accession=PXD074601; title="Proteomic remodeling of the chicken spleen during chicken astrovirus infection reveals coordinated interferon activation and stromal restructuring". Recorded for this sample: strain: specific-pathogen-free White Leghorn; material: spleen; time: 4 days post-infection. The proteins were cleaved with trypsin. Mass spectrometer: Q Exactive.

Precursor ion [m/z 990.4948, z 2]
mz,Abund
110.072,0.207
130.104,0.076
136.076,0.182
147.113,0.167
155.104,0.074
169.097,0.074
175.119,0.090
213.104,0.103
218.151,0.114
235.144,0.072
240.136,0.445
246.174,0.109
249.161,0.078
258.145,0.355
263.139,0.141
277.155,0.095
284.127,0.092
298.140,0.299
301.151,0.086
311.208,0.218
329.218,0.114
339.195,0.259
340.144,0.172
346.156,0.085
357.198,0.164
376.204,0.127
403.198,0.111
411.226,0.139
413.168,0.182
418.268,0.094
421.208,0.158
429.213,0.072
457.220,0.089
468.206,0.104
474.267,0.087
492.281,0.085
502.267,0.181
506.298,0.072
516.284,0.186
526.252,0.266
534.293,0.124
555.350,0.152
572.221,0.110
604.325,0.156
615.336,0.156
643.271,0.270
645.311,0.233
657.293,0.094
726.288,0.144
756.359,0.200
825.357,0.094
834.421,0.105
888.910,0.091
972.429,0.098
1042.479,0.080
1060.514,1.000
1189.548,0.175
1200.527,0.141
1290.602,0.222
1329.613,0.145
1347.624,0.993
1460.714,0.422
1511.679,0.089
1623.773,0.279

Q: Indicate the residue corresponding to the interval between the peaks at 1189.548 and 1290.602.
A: Delta = 101.054; match: threonine (T) (residue mass 101.048).

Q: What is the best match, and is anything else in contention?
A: VGTVYLGTEPETEDATVAK
Certainty: 99%

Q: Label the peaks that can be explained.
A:
y1	147.113
y2	218.151
y4	418.268
y6	604.325
y8	834.421
y10	1060.514
y11	1189.548
y12	1290.602
y13	1347.624
y14	1460.714
y15	1623.773
b3	258.145
y13-H2O	1329.613
b3-H2O	240.136
b5-H2O	502.267
internal VY-CO	235.144
internal YL-CO	249.161
internal VY	263.139
internal YL	277.155
internal GTVY	421.208
internal PETED	572.221
Y immonium	136.076

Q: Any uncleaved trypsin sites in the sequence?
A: Zero.

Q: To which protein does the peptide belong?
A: Amidase domain-containing protein (FAAHL, A0A8V1A316), residues 228 to 246.

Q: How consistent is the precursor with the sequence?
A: The calculated m/z equals 990.4940; accordingly, the error equals +0.8 ppm.

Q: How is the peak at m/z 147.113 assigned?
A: The ion observed at m/z 147.113 is y1. It represents the last residue (K), charge 1+.